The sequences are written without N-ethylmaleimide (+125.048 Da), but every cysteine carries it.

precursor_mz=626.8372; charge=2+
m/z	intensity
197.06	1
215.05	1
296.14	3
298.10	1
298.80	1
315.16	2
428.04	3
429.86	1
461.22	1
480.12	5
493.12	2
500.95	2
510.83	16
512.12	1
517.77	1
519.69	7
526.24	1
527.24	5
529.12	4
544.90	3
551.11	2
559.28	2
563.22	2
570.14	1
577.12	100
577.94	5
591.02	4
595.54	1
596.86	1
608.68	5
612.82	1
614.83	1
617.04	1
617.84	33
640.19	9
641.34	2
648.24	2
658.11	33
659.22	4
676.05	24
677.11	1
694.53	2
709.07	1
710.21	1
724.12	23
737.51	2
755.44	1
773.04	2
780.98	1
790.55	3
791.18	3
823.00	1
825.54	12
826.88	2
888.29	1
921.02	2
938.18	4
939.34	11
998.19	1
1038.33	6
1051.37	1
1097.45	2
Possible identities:
1. ITVNTFPPQVH: secure
Monoisotopic mass: 1251.6612 Da
Mass error: -1.1 ppm
Intensity explained: 73%
Measured neutral mass: 1251.660 Da
Matched peaks: 577.12 y5, 658.11 b6-H2O, 617.84 precursor-H2O++, 676.05 b6, 724.12 y6, 510.83 y9-H2O++, 939.34 y8, 519.69 y9++, 1038.33 y9, 480.12 y4, 577.94 y5 iso1, 529.12 b5, 296.14 b3-H2O, 428.04 b4, 1097.45 b10, 677.11 b6 iso1

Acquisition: enzyme=trypsin. Mass spectrometer: Orbitrap Fusion Lumos. Fragmentation method: CID. MS2 resolution: low (0.5 m/z tolerance).